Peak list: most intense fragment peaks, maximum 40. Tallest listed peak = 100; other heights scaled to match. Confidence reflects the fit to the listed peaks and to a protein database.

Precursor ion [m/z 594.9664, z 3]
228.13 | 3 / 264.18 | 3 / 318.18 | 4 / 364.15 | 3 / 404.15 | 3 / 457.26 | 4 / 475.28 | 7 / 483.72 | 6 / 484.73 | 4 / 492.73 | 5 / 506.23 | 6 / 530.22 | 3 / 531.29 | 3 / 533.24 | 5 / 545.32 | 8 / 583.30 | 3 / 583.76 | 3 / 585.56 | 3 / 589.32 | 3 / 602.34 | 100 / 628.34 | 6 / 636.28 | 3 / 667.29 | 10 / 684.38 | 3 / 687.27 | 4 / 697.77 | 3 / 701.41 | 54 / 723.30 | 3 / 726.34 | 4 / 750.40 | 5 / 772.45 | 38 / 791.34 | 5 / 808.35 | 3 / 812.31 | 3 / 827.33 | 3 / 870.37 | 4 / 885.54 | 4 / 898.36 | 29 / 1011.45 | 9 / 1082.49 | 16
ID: GNNPHFC[+57.0215]ALAVGAWIR
Confidence in the match: probable, 90%
PTMs: carbamidomethylation on C7; Formula: C80H119N25O20S; Share of listed intensity explained: 76%; Bond coverage: 7 of 15; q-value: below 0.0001; Precursor neutral mass: 1781.877 Da; Residues the ladder does not order: G1-F6, A13-R16
Annotation:
228.13 | 3 <int. AVG> / 264.18 | 3 <?> / 318.18 | 4 <?> / 364.15 | 3 <?> / 404.15 | 3 <?> / 457.26 | 4 <y3-NH3> / 475.28 | 7 <?> / 483.72 | 6 <?> / 484.73 | 4 <?> / 492.73 | 5 <?> / 506.23 | 6 <b9²⁺> / 530.22 | 3 <?> / 531.29 | 3 <?> / 533.24 | 5 <?> / 545.32 | 8 <y4> / 583.30 | 3 <?> / 583.76 | 3 <?> / 585.56 | 3 <?> / 589.32 | 3 <?> / 602.34 | 100 <y5> / 628.34 | 6 <?> / 636.28 | 3 <?> / 667.29 | 10 <b6> / 684.38 | 3 <y6-NH3> / 687.27 | 4 <?> / 697.77 | 3 <?> / 701.41 | 54 <y6> / 723.30 | 3 <?> / 726.34 | 4 <int. PHFC[+57.0215]AL> / 750.40 | 5 <?> / 772.45 | 38 <y7> / 791.34 | 5 <?> / 808.35 | 3 <?> / 812.31 | 3 <?> / 827.33 | 3 <b7> / 870.37 | 4 <a8> / 885.54 | 4 <y8> / 898.36 | 29 <b8> / 1011.45 | 9 <b9> / 1082.49 | 16 <b10>

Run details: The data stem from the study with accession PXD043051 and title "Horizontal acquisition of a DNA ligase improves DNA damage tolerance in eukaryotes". The sample is from Adineta vaga. Conditions of this sample: material: whole animal soluble protein extract. Proteins were cut into peptides with trypsin. The data come from timsTOF Pro.